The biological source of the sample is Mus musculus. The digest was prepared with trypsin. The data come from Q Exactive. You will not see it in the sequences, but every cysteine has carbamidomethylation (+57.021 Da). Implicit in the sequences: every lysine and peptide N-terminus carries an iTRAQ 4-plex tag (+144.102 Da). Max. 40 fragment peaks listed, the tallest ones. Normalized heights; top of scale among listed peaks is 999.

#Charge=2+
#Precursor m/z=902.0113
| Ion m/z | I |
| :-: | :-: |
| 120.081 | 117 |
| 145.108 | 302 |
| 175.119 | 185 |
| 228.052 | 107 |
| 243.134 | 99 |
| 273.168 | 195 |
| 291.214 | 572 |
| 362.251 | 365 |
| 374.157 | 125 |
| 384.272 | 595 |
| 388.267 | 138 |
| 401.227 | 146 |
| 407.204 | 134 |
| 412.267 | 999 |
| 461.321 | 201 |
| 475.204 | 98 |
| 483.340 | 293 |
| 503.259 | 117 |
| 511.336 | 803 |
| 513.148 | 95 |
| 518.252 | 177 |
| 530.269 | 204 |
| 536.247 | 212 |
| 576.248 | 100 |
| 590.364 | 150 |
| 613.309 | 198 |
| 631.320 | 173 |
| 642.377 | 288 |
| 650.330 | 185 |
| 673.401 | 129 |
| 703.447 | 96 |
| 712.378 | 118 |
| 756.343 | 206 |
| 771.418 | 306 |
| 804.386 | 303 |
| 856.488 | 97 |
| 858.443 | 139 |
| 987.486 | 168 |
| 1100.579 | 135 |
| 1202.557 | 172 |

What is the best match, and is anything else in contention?
QGAETVQELLEVAK (firm, 99%)

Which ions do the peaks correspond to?
intact tag at 145.108, b1 at 273.168, y1 at 291.214, y2 at 362.251, b3 at 401.227, y3 at 461.321, b4 at 530.269, y4 at 590.364, b5-H2O at 613.309, b5 at 631.320, y5 at 703.447, b6-H2O at 712.378, b7 at 858.443, b8 at 987.486, b9 at 1100.579

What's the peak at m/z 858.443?
Assignment for m/z 858.443: b7, i.e. the first 7 residues (QGAETVQ), charge 1+.